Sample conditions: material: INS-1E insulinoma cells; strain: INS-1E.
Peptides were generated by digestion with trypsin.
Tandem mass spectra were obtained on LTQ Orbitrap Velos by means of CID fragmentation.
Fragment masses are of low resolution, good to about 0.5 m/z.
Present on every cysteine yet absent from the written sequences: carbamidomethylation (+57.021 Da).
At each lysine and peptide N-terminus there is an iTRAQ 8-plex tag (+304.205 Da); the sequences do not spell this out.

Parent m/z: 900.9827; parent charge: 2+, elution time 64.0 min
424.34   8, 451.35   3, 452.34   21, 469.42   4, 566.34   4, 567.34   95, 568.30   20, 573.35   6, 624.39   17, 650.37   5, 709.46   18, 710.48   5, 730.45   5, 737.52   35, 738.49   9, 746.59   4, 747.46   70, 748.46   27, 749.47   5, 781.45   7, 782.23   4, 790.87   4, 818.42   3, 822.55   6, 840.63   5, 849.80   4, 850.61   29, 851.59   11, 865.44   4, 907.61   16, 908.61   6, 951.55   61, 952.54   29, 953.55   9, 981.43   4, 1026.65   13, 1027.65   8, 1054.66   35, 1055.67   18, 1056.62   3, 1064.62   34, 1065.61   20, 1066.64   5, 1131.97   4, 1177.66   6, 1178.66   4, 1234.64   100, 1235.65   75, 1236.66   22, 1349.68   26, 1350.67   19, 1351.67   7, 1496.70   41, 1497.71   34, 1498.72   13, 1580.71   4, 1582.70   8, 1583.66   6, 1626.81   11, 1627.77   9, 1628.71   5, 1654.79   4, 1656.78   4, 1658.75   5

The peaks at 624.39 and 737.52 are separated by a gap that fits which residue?
The two peaks differ by 113.13; this matches leucine or isoleucine (L/I), residue mass 113.08.

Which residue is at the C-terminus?
Arginine, written R.

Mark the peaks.
650.37 y6
747.46 y7
951.55 y9
1064.62 y10
1177.66 y11
1234.64 y12
1349.68 y13
452.34 b1
567.34 b2
624.39 b3
737.52 b4
850.61 b5
907.61 b6
1054.66 b7
1626.81 b13
730.45 y7-NH3
424.34 a1
709.46 a4
822.55 a5
1026.65 a7
568.30 b2 13C
738.49 b4 13C
748.46 y7 13C
851.59 b5 13C
908.61 b6 13C
952.54 y9 13C
1055.67 b7 13C
1065.61 y10 13C
1178.66 y11 13C
1235.65 y12 13C
1350.67 y13 13C
1627.77 b13 13C

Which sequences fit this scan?
FDGLLGFPGGFVDR
Certainty: firm, 99%

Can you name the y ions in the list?
y6, y7, y9, y10, y11, y12 and y13.

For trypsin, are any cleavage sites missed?
None were missed.

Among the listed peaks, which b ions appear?
b1, b2, b3, b4, b5, b6, b7 and b13.